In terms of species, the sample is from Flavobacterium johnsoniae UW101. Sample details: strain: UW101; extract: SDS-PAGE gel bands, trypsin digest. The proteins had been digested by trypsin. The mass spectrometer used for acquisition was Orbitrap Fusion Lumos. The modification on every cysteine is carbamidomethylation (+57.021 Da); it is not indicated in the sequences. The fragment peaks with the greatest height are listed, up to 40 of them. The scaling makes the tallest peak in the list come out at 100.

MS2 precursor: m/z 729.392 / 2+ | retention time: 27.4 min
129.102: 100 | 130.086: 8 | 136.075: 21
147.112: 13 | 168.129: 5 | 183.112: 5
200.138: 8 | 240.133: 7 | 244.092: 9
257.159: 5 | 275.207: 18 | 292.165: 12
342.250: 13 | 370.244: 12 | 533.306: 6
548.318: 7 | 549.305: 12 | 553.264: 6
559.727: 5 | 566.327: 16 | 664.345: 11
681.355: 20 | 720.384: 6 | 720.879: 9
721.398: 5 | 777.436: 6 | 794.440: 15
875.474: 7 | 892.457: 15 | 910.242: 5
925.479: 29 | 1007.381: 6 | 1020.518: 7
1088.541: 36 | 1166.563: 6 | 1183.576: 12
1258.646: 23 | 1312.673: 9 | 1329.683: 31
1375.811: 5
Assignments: 147.112 is y1 +K, 275.207 is y2 +K, 566.327 is y4 +QY, 681.355 is y5 +D, 794.440 is y6 +I, 925.479 is y7 +M, 1088.541 is y8 +Y, 1258.646 is y10 +GL, 1329.683 is y11 +A, 200.138 is b2 +KA, 257.159 is b3 +G, 370.244 is b4 +L, 533.306 is b5 +Y, 664.345 is b6 +M, 777.436 is b7 +I, 892.457 is b8 +D, 1020.518 is b9 +Q, 1183.576 is b10 +Y, 129.102 is y1-H2O, 130.086 is y1-NH3, 548.318 is y4-H2O, 549.305 is y4-NH3, 183.112 is b2-NH3, 240.133 is b3-NH3, 342.250 is a4, 720.384 is precursor-H2O^2, 720.879 is precursor-NH3^2, 244.092 is int. DQ, 292.165 is int. YK, 136.075 is imm. Y
Best candidate: KAGLYMIDQYKK (99%)
Mods: none
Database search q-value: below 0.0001
From protein: Peptidase family M28 (Fjoh_4661, A5FAV9)
Protein positions: 67-78
Organism: Flavobacterium johnsoniae